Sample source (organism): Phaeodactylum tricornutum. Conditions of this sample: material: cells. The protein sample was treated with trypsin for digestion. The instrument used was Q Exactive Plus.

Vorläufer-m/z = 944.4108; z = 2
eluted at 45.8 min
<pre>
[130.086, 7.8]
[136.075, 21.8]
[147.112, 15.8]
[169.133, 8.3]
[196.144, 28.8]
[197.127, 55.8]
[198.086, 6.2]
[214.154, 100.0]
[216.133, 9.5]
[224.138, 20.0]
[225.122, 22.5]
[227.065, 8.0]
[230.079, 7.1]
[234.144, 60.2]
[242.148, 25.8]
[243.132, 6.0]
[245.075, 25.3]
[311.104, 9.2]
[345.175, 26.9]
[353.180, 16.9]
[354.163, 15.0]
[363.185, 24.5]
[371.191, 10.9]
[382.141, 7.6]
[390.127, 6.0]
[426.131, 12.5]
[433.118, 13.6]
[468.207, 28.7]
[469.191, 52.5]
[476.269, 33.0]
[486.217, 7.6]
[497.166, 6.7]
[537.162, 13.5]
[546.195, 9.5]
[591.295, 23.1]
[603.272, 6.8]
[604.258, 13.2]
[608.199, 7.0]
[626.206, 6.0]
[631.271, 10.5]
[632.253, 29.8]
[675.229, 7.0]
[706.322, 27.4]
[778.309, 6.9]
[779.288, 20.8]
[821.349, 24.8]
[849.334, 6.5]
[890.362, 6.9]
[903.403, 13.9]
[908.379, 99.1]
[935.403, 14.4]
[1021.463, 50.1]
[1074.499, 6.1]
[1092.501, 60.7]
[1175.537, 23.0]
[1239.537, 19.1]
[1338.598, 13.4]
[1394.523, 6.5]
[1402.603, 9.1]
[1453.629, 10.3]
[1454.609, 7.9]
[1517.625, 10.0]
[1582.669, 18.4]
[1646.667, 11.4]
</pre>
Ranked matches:
* QIEDYM(+15.99)ALSDDDLESK	99%
Calculated monoisotopic mass: 1886.8092 Da
Mass error: -1.1 ppm
Explained intensity: 85%
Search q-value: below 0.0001
Organism: Phaeodactylum tricornutum
Measured neutral mass: 1886.807 Da
Residues whose order the peaks leave open: Q1-I2
Ions assigned:
y1	147.112
y2	234.144
y3	363.185
y4	476.269
y5	591.295
y6	706.322
y7	821.349
y8	908.379
y9	1021.463
y10	1092.501
y11	1239.537
y12	1402.603
y13	1517.625
y14	1646.667
b2	242.148
b3	371.191
b4	486.217
y1-NH3	130.086
y2-H2O	216.133
y3-H2O	345.175
y8-H2O	890.362
y10-H2O	1074.499
y11-CH4SO	1175.537
y12-CH4SO	1338.598
y13-CH4SO	1453.629
y14-CH4SO	1582.669
b2-H2O	224.138
b2-NH3	225.122
b3-H2O	353.180
b3-NH3	354.163
b4-H2O	468.207
b4-NH3	469.191
b5-H2O	631.271
b5-NH3	632.253
b6-H2O	778.309
b6-NH3	779.288
b7-H2O	849.334
b12-H2O	1394.523
a2	214.154
p-H2O++	935.403
int ED-H2O	227.065
int IE	243.132
int ED	245.075
int YM(+15.99)	311.104
int YM(+15.99)A	382.141
int DYM(+15.99)	426.131
int SDDD	433.118
int DYM(+15.99)A	497.166
imm. Y	136.075